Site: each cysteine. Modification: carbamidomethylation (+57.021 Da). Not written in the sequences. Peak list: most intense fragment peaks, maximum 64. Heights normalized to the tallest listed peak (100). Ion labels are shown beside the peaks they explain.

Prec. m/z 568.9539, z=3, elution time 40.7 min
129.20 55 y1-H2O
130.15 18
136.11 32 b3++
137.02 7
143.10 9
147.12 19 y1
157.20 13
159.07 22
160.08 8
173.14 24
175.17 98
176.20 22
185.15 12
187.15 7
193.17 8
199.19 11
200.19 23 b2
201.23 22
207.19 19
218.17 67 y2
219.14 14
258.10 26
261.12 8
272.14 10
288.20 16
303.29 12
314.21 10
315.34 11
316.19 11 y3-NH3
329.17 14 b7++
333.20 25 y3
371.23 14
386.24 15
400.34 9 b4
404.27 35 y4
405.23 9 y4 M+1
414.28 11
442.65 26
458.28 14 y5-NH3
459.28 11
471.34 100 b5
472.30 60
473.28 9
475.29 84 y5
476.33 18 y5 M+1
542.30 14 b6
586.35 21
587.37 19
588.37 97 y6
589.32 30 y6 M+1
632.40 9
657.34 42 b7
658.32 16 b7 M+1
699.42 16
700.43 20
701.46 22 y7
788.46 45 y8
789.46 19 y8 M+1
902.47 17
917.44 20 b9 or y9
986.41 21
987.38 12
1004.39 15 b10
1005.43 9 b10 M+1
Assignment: AKAEAADMQ[Deamidated]SILAADAK (95%)
Intensity explained: 55%; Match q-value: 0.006

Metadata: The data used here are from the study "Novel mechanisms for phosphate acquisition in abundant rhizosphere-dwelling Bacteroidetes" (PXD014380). The sample was taken from Flavobacterium sp. 316. Experimental condition: strain: DSM2064 (UW101); treatment: phosphate deplete; dose: 50 µM KH2PO4; medium: Minimal A medium with glucose. The peptides result from digestion with trypsin. Mass spectrometer used: Orbitrap Fusion ETD. MS2 resolution: low (0.5 m/z tolerance).